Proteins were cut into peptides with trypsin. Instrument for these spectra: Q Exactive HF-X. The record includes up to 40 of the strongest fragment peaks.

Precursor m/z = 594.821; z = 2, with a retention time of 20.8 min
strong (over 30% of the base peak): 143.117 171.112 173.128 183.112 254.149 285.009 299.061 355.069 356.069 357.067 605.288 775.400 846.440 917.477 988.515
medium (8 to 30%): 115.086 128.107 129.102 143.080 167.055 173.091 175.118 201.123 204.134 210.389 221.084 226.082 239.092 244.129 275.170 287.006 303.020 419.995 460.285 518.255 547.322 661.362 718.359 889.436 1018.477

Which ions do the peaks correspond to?
y(1) +R = 175.12; y(4) +TLA = 460.29; y(5) +S = 547.32; y(6) +N = 661.36; y(7) +N = 775.40; y(8) +A = 846.44; y(9) +A = 917.48; y(10) +A = 988.52; b(2) +VT = 201.12; b(2)-H2O = 183.11; b(3)-H2O = 254.15; a(2) = 173.13; TAA internal = 244.13

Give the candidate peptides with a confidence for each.
VTAAANNSTLAR, probability 99%